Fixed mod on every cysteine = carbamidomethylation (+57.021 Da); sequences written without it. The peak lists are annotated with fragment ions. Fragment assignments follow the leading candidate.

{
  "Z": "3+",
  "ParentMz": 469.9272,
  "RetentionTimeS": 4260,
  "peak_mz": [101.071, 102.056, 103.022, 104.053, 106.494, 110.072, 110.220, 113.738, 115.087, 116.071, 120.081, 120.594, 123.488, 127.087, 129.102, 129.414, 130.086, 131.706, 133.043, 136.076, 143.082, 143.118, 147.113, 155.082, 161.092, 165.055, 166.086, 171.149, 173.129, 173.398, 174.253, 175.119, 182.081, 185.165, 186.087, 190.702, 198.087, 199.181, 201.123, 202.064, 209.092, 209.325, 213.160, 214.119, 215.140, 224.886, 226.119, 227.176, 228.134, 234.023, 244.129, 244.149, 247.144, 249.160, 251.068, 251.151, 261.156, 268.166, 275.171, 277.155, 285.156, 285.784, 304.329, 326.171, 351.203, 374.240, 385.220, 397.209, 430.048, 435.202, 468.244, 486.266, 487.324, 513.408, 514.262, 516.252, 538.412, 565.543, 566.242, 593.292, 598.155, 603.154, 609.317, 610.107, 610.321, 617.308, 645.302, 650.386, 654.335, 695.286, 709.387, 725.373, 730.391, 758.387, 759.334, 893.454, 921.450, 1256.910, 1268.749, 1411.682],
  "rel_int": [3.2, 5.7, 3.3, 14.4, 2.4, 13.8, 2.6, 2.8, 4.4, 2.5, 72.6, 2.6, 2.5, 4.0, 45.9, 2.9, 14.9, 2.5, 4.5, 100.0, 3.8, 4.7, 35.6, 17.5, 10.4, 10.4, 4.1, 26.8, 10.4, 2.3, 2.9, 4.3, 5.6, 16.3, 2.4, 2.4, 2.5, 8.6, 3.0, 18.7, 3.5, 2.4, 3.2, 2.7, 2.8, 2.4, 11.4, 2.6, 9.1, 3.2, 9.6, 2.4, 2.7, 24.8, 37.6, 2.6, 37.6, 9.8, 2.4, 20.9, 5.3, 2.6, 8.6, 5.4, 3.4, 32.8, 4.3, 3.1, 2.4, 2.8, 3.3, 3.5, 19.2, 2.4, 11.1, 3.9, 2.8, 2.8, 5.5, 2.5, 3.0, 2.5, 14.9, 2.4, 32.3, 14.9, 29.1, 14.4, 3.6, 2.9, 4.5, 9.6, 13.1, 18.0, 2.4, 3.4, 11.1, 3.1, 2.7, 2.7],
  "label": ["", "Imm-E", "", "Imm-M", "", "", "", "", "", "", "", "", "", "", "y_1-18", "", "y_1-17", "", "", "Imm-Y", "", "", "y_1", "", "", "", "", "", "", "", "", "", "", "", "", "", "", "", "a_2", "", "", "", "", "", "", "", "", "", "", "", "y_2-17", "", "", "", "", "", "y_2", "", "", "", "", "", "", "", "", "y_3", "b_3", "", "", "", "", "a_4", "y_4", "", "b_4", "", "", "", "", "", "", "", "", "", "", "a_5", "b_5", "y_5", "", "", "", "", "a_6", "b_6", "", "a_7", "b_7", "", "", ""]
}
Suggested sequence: LDREMLYLLNK (secure)
PTMs: none
Molecular formula: C63H106N16O18S
Calculated mass: 1406.7592 Da
Error: +0.4 ppm
Cleavages seen: 8 of 10
Order not fixed by the main ion series: L1-R3

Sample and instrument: Peptides were produced with trypsin as the protease. Analysis was carried out on Q Exactive.